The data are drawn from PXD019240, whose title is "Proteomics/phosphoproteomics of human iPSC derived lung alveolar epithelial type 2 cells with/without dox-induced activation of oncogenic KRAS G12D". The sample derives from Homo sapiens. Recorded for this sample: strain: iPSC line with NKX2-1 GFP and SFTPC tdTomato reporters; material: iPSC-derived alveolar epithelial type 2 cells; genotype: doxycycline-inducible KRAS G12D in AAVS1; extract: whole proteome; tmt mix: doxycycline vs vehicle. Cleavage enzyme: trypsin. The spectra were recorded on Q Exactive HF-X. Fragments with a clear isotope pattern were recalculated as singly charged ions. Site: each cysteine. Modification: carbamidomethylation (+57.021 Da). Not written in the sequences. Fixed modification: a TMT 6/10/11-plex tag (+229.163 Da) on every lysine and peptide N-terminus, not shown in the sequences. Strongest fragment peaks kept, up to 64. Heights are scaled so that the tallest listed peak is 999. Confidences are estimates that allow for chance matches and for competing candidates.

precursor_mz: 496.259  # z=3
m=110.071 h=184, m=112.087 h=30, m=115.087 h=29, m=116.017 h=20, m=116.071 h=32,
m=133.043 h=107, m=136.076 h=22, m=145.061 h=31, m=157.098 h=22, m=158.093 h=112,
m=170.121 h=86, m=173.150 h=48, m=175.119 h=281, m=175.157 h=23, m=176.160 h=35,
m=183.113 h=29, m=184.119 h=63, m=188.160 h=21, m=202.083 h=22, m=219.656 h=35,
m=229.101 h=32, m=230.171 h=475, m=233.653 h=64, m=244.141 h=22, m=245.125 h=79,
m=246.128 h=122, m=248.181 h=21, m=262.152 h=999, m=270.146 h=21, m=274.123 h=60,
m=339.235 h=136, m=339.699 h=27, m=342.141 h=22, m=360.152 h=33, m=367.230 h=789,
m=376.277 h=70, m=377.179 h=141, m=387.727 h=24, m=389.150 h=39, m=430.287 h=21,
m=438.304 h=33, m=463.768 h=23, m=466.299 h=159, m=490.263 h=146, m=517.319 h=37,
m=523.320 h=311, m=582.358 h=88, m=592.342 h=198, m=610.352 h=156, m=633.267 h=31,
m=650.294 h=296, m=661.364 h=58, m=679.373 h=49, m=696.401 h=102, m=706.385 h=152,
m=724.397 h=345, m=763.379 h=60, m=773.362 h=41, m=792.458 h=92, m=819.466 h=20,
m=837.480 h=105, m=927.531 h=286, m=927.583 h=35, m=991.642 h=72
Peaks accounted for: 175.12 [y1] | 262.15 [y2] | 377.18 [y3] | 490.26 [y4] | 650.29 [y5] | 763.38 [y6] | 367.23 [b1] | 184.12 [b1^2+] | 466.30 [b2] | 233.65 [b2^2+] | 523.32 [b3] | 610.35 [b4] | 724.40 [b5] | 837.48 [b6] | 158.09 [y1-NH3] | 244.14 [y2-H2O] | 245.13 [y2-NH3] | 360.15 [y3-NH3] | 633.27 [y5-NH3] | 592.34 [b4-H2O] | 706.39 [b5-H2O] | 819.47 [b6-H2O] | 339.24 [a1] | 438.30 [a2] | 582.36 [a4] | 696.40 [a5] | 145.06 [internal-GS] | 157.10 [internal-VG] | 202.08 [internal-SN] | 246.13 [internal-LC-CO] | 274.12 [internal-LC] | 389.15 [internal-CLD] | 110.07 [imm(H)] | 112.09 [imm(R-NH3)] | 133.04 [imm(C(cam))] | 230.17 [cleaved tag]
Best hit: HVGSNLCLDSR
Probability: 99%
Could also be: none
PTMs: only the fixed ones
Calculated mass: 1485.7561 Da
Matched intensity: 82%
Backbone bonds with an ion: 10 of 10
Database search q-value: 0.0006
Organism: Homo sapiens
Residues whose order the peaks leave open: none